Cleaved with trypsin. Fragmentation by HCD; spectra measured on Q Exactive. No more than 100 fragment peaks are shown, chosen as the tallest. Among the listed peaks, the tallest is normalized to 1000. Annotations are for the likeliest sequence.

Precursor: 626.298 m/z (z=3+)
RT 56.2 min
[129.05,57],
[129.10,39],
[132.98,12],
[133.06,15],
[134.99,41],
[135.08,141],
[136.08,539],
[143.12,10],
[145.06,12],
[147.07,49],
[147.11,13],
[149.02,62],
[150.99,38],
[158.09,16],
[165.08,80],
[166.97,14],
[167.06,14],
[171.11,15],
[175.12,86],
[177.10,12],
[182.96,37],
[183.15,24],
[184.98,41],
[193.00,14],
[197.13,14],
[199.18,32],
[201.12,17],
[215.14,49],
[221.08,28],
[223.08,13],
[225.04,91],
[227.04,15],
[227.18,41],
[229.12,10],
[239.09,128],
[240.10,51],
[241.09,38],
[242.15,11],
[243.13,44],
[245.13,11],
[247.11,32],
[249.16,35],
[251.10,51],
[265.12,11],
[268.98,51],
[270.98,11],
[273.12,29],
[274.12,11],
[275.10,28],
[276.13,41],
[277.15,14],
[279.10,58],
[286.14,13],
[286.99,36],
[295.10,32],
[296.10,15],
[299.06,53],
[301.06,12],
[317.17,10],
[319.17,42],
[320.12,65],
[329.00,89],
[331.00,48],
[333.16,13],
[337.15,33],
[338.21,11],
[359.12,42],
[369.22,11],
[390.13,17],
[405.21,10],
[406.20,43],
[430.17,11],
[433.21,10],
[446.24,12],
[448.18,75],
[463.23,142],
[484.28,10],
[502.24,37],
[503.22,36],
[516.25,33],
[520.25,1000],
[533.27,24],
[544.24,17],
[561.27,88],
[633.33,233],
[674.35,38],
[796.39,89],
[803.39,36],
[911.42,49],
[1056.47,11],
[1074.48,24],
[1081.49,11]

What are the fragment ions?
136.08 -> immonium Y, 143.12 -> int(LG-CO), 145.06 -> a2, 158.09 -> y1-NH3, 171.11 -> int(LG), 175.12 -> y1, 199.18 -> int(LL-CO), 215.14 -> int(LE-CO), 227.18 -> int(LL), 242.15 -> int(QL), 243.13 -> int(LE), 245.13 -> y2-NH3, 249.16 -> int(YL-CO), 251.10 -> int(YD-CO), 276.13 -> int(FQ), 277.15 -> int(YL), 279.10 -> int(YD), 317.17 -> y7++, 319.17 -> y3, 320.12 -> b3, 333.16 -> int(GFQ), 406.20 -> y4, 430.17 -> b4-H2O, 446.24 -> int(GFQL), 448.18 -> b4, 463.23 -> y5, 484.28 -> int(QLLE), 502.24 -> y6-H2O, 503.22 -> y6-NH3, 520.25 -> y6, 533.27 -> a5, 544.24 -> b5-NH3, 561.27 -> b5, 633.33 -> y7, 674.35 -> b6, 796.39 -> y8, 803.39 -> b7, 911.42 -> y9, 1056.47 -> y10-H2O, 1074.48 -> y10, 1081.49 -> b9

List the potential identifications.
DGFQLLEYDYLGGSGSR, probability 0.99

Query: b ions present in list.
b3, b4, b5, b6, b7 and b9.

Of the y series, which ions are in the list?
y1, y3, y4, y5, y6, y7, y8, y9 and y10.

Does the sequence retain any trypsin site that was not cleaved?
None.